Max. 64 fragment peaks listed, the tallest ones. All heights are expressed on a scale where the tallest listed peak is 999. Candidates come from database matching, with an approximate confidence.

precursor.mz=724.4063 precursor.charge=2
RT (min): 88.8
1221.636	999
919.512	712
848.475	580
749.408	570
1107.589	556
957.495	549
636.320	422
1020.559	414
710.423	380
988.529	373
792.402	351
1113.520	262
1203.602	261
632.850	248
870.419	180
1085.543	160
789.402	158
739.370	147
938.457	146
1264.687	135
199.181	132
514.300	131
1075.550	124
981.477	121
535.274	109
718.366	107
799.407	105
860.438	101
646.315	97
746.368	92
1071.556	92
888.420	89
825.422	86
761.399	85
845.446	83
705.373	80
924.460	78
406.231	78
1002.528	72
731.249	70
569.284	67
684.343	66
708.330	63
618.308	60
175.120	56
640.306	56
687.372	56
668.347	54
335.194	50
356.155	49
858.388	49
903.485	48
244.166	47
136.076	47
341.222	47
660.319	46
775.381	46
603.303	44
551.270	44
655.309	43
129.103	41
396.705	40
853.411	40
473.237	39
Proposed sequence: ILNSTAVITEATSK
Assignment confidence: firm, 99%
Mods: none
Formula: C62H110N16O23
Calculated monoisotopic mass: 1446.7930 Da
Share of listed intensity explained: 44%
Measured neutral mass: 1446.798 Da
Stretches of unproven order: T12-K14
Matched peaks:
1221.636	999 = y12
919.512	712 = y9
848.475	580 = y8
749.408	570 = y7
1107.589	556 = y11
957.495	549 = n/a
636.320	422 = y6
1020.559	414 = y10
710.423	380 = n/a
988.529	373 = n/a
792.402	351 = n/a
1113.520	262 = n/a
1203.602	261 = n/a
632.850	248 = n/a
870.419	180 = n/a
1085.543	160 = n/a
789.402	158 = n/a
739.370	147 = n/a
938.457	146 = n/a
1264.687	135 = n/a
199.181	132 = a2
514.300	131 = n/a
1075.550	124 = n/a
981.477	121 = n/a
535.274	109 = y5
718.366	107 = n/a
799.407	105 = n/a
860.438	101 = n/a
646.315	97 = n/a
746.368	92 = n/a
1071.556	92 = n/a
888.420	89 = n/a
825.422	86 = n/a
761.399	85 = n/a
845.446	83 = n/a
705.373	80 = n/a
924.460	78 = n/a
406.231	78 = y4
1002.528	72 = n/a
731.249	70 = n/a
569.284	67 = n/a
684.343	66 = n/a
708.330	63 = n/a
618.308	60 = y6-H2O
175.120	56 = n/a
640.306	56 = n/a
687.372	56 = n/a
668.347	54 = n/a
335.194	50 = y3
356.155	49 = n/a
858.388	49 = n/a
903.485	48 = n/a
244.166	47 = n/a
136.076	47 = n/a
341.222	47 = b3
660.319	46 = n/a
775.381	46 = n/a
603.303	44 = n/a
551.270	44 = n/a
655.309	43 = n/a
129.103	41 = y1-H2O
396.705	40 = n/a
853.411	40 = n/a
473.237	39 = n/a

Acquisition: The study covers Homo sapiens and Toxoplasma gondii RH. Infected human fibroblasts were lysed in cell lysis buffer. Proteins were stacked on a NuPAGE gel and digested in-gel with trypsin. NanoLC-MS/MS used a 200 cm µPAC column, a 360-min gradient and a Q Exactive HF. Protease for the digest: trypsin. Analysis was carried out on Q Exactive HF.